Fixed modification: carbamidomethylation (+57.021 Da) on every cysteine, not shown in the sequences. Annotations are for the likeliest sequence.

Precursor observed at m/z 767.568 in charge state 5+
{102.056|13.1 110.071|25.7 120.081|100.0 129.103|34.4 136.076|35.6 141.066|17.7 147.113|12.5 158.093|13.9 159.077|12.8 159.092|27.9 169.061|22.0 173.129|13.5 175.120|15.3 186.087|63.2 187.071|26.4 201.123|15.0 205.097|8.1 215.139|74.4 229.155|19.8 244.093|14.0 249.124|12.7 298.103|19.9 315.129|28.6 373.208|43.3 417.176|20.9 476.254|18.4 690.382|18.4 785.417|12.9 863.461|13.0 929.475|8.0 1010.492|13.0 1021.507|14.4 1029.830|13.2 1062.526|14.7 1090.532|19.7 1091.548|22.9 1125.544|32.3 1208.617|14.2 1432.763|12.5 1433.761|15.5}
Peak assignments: 147.113 y_1, 373.208 y_3, 1432.763 y_12, 785.417 y_13++, 863.461 y_15++, 1062.526 y_29+++, 186.087 b_2, 315.129 b_3, 129.103 y_1-H2O, 169.061 b_2-NH3, 298.103 b_3-NH3, 158.093 a_2, 141.066 int(AS-H2O), 159.077 int(AS), 173.129 int(SL-CO), 187.071 int(GE), 201.123 int(SL), 205.097 int(FG), 244.093 int(NE), 102.056 immonium E, 110.071 immonium H, 120.081 immonium F, 136.076 immonium Y, 159.092 immonium W, 1433.761 y_12 iso1
Ranking:
1. ANEFGEVDLNHASSLGGDYMGVHPMGLFWSLKPEK at M+1	60%
Neutral mass: 3832.804 Da (M+1 peak)

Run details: Sample species: Homo sapiens. Sample conditions: material: liver tissue; method: LC-MS/MS, Q Exactive HF. Digestion of the proteins employed trypsin. Fragmentation by HCD.